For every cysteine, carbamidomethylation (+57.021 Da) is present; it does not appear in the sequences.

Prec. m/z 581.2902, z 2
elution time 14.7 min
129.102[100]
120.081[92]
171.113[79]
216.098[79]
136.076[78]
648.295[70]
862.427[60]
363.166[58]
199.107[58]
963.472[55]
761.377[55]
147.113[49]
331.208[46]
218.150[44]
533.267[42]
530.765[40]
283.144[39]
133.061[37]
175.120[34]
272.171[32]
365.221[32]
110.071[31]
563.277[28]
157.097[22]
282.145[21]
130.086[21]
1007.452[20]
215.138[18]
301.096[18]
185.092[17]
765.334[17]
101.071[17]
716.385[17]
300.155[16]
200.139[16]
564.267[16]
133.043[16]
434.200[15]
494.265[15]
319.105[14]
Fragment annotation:
  175.120 y1 +R
  331.208 y3 +VG
  533.267 y5 +SD
  648.295 y6 +D
  761.377 y7 +L
  862.427 y8 +T
  963.472 y9 +T
  530.765 y10^2 +P
  199.107 b2 +TP
  300.155 b3 +T
  282.145 b3-18
  171.113 a2
Candidate peptides:
  TPTTLDSDVGR, 0.99
Molecular formula: C47H80N14O20
Mass error: -1.3 ppm
Share of listed intensity explained: 38%
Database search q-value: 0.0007

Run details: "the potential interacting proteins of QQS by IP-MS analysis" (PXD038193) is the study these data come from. The sample is from Arabidopsis thaliana. Conditions of this sample: material: anthers; time: flower stage 12-15; genotype: QQS overexpression (35S:QQS-Flag); extract: anti-FLAG immunoprecipitation. The digest was prepared with trypsin. Precursors were fragmented using HCD; instrument: LTQ.